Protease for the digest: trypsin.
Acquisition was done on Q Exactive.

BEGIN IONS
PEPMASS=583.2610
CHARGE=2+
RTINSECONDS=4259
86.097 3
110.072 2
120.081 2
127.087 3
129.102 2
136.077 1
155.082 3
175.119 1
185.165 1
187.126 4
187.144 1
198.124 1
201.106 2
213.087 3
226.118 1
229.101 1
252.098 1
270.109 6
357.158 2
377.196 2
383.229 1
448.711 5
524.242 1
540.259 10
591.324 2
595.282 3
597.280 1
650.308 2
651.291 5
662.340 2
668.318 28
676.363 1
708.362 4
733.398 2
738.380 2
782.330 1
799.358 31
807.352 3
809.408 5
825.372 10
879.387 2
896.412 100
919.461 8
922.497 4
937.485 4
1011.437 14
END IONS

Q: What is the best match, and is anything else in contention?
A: GPDPMQYMRA - 99%

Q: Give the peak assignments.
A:
y3: 377.196
y4: 540.259
y5: 668.318
y6: 799.358
y7: 896.412
y7^2+: 448.711
y8: 1011.437
b2: 155.082
b3: 270.109
y5-17: 651.291
y6-17: 782.330
y7-17: 879.387
b3-18: 252.098
a2: 127.087
internal PM-28: 201.106
internal PD: 213.087
internal PM: 229.101
internal PMQ: 357.158
Y immonium: 136.077

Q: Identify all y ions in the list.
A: y3, y4, y5, y6, y7 and y8.